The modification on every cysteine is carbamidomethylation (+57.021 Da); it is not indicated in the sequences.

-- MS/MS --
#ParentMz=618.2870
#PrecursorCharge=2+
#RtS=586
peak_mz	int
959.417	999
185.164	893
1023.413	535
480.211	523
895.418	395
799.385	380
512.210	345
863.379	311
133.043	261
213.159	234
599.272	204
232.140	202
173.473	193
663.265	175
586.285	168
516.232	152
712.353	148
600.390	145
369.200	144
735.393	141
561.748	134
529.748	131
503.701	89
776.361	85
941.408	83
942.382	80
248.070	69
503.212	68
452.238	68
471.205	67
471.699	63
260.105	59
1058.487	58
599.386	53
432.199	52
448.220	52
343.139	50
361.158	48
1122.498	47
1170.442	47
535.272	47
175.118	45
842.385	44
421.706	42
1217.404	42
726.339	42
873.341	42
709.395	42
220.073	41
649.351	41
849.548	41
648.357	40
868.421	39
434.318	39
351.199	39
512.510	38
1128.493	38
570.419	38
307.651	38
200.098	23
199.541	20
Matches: {"LVCSLM[Oxidation]M[Oxidation]HGR": "near certain"}
Mods: oxidation on M6 and oxidation on M7 | Precursor error: -2.1 ppm | Explained intensity: 75% | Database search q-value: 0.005 | Stretches of unproven order: none
Assignments: 959.417 = y8-CH4SO, 185.164 = a2, 1023.413 = y8, 480.211 = y8-CH4SO^2, 799.385 = y7-CH4SO, 512.210 = y8^2, 863.379 = y7, 133.043 = Imm-C(cam), 213.159 = b2, 599.272 = y5-CH4SO, 232.140 = y2, 663.265 = y5, 586.285 = precursor-CH4SO^2, 516.232 = y4, 712.353 = y6-CH4SO, 369.200 = y3, 561.748 = y9^2, 529.748 = y9-CH4SO^2, 503.701 = y8-NH3^2, 776.361 = y6, 248.070 = internal CS, 503.212 = y8-H2O^2, 452.238 = y4-CH4SO, 260.105 = internal VC, 1058.487 = y9-CH4SO, 432.199 = y7^2, 1122.498 = y9, 175.118 = y1, 220.073 = internal CS-CO

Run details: The sample is from Cryptosporidium parvum. Sample details: strain: IId (subtype A19G1); material: oocyst wall (after excystation); extract: SDS/urea lysate, tryptic peptides. The protein sample was treated with trypsin for digestion. Setup: Orbitrap Fusion, HCD.